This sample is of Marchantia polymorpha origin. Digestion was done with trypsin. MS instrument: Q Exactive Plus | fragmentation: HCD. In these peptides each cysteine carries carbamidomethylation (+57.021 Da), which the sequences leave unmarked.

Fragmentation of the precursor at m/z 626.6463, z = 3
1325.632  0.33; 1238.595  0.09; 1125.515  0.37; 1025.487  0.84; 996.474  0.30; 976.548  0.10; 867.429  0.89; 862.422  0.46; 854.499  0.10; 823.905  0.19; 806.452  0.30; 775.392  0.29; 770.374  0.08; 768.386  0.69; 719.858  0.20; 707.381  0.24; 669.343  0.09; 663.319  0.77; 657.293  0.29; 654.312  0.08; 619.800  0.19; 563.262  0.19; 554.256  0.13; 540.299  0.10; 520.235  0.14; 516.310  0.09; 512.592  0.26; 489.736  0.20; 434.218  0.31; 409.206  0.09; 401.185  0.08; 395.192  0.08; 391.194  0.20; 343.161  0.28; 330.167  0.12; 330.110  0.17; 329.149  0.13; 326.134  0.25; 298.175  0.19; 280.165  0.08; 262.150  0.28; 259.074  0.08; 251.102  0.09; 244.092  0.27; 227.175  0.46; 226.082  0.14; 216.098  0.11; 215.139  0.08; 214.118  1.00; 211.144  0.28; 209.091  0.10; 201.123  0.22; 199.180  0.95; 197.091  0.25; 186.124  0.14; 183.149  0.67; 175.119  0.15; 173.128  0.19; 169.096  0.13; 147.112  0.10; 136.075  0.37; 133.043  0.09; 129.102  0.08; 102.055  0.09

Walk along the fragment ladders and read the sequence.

The precursor sits at m/z 626.6463 with charge 3+, so the neutral mass is 1876.917 Da.

y series | from C-terminus | start H2O + H+ (19.018):
y1 175.119: +156.101 = R
y2 262.150: +87.031 = S
y3 391.194: +129.044 = E
y4 520.235: +129.041 = E
y5 657.293: +137.058 = H
y6 770.374: +113.081 = L/I
y7 867.429: +97.055 = P
y8 996.474: +129.045 = E
y9 1125.515: +129.041 = E
y10 1238.595: +113.080 = L/I
y11 1325.632: +87.037 = S
Whole peptide (MH+) minus the last y ion: 552.29 = a gap, not read here

The b series is read from the N-terminus and starts from a proton (1.007):
b2 214.118: +213.111 = tentatively G + R, or N + V, order unknown
b3 343.161: +129.043 = E

The complement of y 1325.632 lies 210.14 from b 343.161: tentatively L/I + P, order unknown

So far the sequence reads [gap 213.111]E[gap 210.14]SLEEPLHEESR, with masses in place of the unread parts. I and L are not distinguished.

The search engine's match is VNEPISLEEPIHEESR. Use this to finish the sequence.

The gap of 213.111 is VN, calculated 213.111.
The gap of 210.14 is PI, calculated 210.137.
Whole peptide: calculated 1876.917 Da, measured 1876.917.

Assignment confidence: firm
Marked peaks: 102.055 Imm-E, 173.128 internal IS-CO, 175.119 y1+, 183.149 internal PI-CO, 186.124 a2+, 197.091 b2-NH3+, 201.123 internal IS, 211.144 internal PI, 214.118 b2+, 216.098 internal NE-CO, 226.082 internal NE-H2O, 244.092 internal NE, 262.150 y2+, 280.165 internal PIS-H2O, 298.175 internal PIS, 326.134 b3-NH3+, 329.149 y5++, 330.167 internal SLE, 343.161 b3+, 391.194 y3+, 434.218 y7++, 489.736 y8-H2O++, 512.592 y13+++, 520.235 y4+, 540.299 internal PISLE, 554.256 y9-H2O++, 563.262 y9++, 619.800 y10++, 654.312 y11-H2O++, 657.293 y5+, 663.319 y11++, 669.343 internal PISLEE, 719.858 y12++, 768.386 y13++, 770.374 y6+, 823.905 y14-H2O++, 867.429 y7+, 996.474 y8+, 1125.515 y9+, 1238.595 y10+, 1325.632 y11+
Likely co-fragmented peptide: LIYSGSDVELR [z=2] - 227.175 b2+, 516.310 y4+, 775.392 y7+, 862.422 y8+, 1025.487 y9+